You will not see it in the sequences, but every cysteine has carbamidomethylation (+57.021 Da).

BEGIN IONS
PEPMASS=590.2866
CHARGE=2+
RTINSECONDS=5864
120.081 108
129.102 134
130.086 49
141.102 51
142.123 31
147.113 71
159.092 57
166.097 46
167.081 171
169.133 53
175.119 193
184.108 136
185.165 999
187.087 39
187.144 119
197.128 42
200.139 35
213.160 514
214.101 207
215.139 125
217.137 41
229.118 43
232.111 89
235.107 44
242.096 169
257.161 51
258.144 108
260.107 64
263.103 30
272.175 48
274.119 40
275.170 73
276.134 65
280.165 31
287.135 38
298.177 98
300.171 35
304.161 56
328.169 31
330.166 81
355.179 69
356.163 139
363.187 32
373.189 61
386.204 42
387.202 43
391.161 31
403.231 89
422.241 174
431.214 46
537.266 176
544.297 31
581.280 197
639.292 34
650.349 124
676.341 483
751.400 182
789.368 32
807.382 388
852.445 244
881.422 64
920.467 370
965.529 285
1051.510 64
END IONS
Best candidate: QMLMSWVER
Posterior probability: 0.99
Runners-up: none
Modifications: none
Chemical formula: C51H82N14O14S2
Theoretical neutral mass: 1178.5576 Da
Precursor error: +0.9 ppm
Matched intensity: 33%
Bond coverage: 7 of 8
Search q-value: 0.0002
Neutral mass: 1178.559 Da
Residues the ladder does not order: S5-W6
Identified fragments: 175.119 (y1+) | 304.161 (y2+) | 403.231 (y3+) | 676.341 (y5+) | 807.382 (y6+) | 920.467 (y7+) | 1051.510 (y8+) | 260.107 (b2+) | 373.189 (b3+) | 287.135 (y2-NH3+) | 386.204 (y3-NH3+) | 789.368 (y6-H2O+) | 242.096 (b2-H2O+) | 355.179 (b3-H2O+) | 356.163 (b3-NH3+) | 232.111 (a2+) | 581.280 (precursor-H2O++) | 159.092 (immonium W)
Apparently also in the isolation window: LVLTTLDFQK, 2+, precursor 589.34. Ions: 147.113 (y1+) | 213.160 (b2+) | 275.170 (y2+) | 422.241 (y3+) | 537.266 (y4+) | 650.349 (y5+) | 751.400 (y6+) | 852.445 (y7+) | 965.529 (y8+)

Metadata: Digestion was done with trypsin. Fragmentation: HCD; instrument: Q Exactive.